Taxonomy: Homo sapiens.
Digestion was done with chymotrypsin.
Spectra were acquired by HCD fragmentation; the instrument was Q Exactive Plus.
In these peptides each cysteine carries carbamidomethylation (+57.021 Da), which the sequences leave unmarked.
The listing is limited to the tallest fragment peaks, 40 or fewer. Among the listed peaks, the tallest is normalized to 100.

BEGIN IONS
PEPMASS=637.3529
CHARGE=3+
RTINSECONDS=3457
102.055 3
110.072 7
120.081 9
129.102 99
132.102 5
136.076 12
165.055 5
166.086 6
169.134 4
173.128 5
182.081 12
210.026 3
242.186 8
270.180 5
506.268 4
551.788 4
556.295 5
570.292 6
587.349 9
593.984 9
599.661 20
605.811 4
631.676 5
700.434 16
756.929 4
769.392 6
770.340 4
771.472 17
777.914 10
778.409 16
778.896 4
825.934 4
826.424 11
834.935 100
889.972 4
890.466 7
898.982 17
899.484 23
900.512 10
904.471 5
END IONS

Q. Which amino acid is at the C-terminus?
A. Leucine or isoleucine, symbol L/I.

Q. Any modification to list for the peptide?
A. No, there is none to report.

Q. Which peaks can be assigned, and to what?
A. y1 +L at 132.102, y5 at 587.349, y6 +L at 700.434, y7 +A at 771.472, y8 +E at 900.512, y14^2 at 777.914, y15^2 +N at 834.935, y16^2 +K at 898.982, y16^3 at 599.661, b2 +IK at 242.186, b10^2 at 570.292, b11^2 +A at 605.811, b16^2 at 889.972, y15-H2O^2 at 825.934, y15-NH3^2 at 826.424, y16-NH3^2 at 890.466, parent-NH3^3 at 631.676, immonium E at 102.055, y14^2+i at 778.409, y16^2+i at 899.484

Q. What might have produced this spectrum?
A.
- IKNSRPEANEALERGLL [firm]